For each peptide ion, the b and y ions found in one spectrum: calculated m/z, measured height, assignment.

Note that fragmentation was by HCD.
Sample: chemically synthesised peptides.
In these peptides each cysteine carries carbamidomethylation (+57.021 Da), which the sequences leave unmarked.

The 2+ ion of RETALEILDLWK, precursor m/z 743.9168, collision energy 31
  1041.557 <100> b9
  1154.642 <58> b10
  333.192 <48> y2
  147.113 <26> y1
  700.362 <26> b6
  1340.721 <23> b11
  446.276 <19> y3
  813.446 <19> b7
  407.227 <10> b7^2+
  561.303 <10> y4
  926.531 <10> b8
  463.769 <6> b8^2+
  521.282 <6> b9^2+
  571.320 <6> b5
  670.864 <6> b11^2+
  674.387 <6> y5
  787.471 <3> y6

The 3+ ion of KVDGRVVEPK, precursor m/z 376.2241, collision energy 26
  244.166 <100> y2
  499.785 <81> y9^2+
  450.251 <50> y8^2+
  147.113 <28> y1
  392.737 <21> y7^2+
  442.253 <21> b8^2+
  490.780 <9> b9^2+
  343.198 <7> b3
  377.732 <7> b7^2+
  228.171 <4> b2
  556.320 <3> b5
  899.495 <3> y8
  187.108 <2> y3^2+
  278.664 <2> b5^2+
  472.277 <2> y4

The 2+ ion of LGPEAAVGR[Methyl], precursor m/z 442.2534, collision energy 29
  357.201 <100> y7^2+
  487.299 <51> y5
  616.341 <29> y6
  416.262 <28> y4
  770.416 <19> y8
  345.224 <12> y3
  713.394 <12> y7
  385.711 <11> y8^2+
  246.156 <7> y2
  171.113 <4> b2
  189.135 <2> y1
  397.208 <1> b4
  468.245 <1> b5

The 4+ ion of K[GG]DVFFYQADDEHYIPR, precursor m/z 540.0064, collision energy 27
  558.259 <100> y9^2+
  751.377 <88> b5
  703.820 <55> y11^2+
  604.309 <51> b4
  622.289 <41> y10^2+
  914.441 <28> b6
  272.172 <27> y2
  457.241 <23> b3
  522.741 <23> y8^2+
  548.319 <22> y4
  777.355 <16> y12^2+
  358.172 <14> b2
  385.256 <12> y3
  343.193 <11> y5^2+
  407.714 <11> y6^2+
  614.785 <11> b9^2+
  685.378 <11> y5
  1115.512 <11> y9
  465.227 <9> y7^2+
  469.549 <8> y11^3+
  1044.474 <7> y8
  175.119 <6> y1
  814.421 <6> y6
  376.192 <3> b5^2+

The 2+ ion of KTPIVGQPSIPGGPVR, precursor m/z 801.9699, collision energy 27
  687.399 <100> y14^2+
  879.505 <88> y9
  1064.585 <55> y11
  582.336 <36> y6
  1163.653 <31> y12
  1373.790 <18> y14
  724.435 <15> b7
  737.922 <15> y15^2+
  1007.563 <10> y10
  539.355 <8> b5
  1021.604 <8> b10
  175.119 <5> y1
  230.150 <5> b2
  782.452 <4> y8
  440.287 <3> b4
  1276.737 <3> y13
  371.240 <1> y3
  695.420 <1> y7
  1474.838 <1> y15

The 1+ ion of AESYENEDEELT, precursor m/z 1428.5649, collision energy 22
  1309.507 <100> b11
  1196.423 <83> b10
  1067.380 <32> b9
  823.310 <21> b7
  938.337 <21> b8
  849.347 <12> y7
  978.390 <8> y8
  1228.485 <8> y10
  694.268 <7> b6
  1141.453 <4> y9
  580.225 <2> b5
  735.304 <2> y6

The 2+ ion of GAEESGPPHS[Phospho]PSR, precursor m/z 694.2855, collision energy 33
  359.204 <100> y3
  1001.420 <82> y9
  857.367 <77> y7
  429.187 <64> y7^2+
  501.214 <54> y9^2+
  914.388 <54> y8
  258.108 <41> b3
  175.119 <40> y1
  129.066 <38> b2
  760.314 <36> y6
  565.735 <32> y10^2+
  526.202 <27> y4
  862.369 <24> b9
  630.256 <23> y11^2+
  457.698 <22> y8^2+
  474.183 <20> b5

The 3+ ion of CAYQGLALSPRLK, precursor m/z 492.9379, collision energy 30
  600.383 <100> y5
  513.351 <76> y4
  784.504 <60> y7
  713.467 <59> y6
  623.369 <46> y11^2+
  580.218 <37> b5
  232.075 <28> b2
  147.113 <23> y1
  954.609 <21> y9
  477.808 <20> y9^2+
  764.340 <19> b7
  395.138 <16> b3
  392.756 <15> y7^2+
  658.888 <13> y12^2+
  300.695 <12> y5^2+
  260.197 <11> y2
  541.838 <11> y10^2+
  257.179 <9> y4^2+
  357.237 <8> y6^2+
  693.302 <8> b6
  897.588 <4> y8

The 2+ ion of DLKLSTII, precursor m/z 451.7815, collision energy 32
  132.102 <100> y1
  658.377 <48> b6
  470.297 <33> b4
  771.461 <16> b7
  245.186 <11> y2
  674.445 <11> y6
  357.213 <10> b3
  557.329 <9> b5
  229.118 <5> b2

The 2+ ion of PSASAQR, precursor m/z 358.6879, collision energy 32
  619.316 <100> y6
  532.284 <32> y5
  175.119 <23> y1
  461.247 <16> y4
  185.092 <8> b2
  374.215 <4> y3
  303.178 <3> y2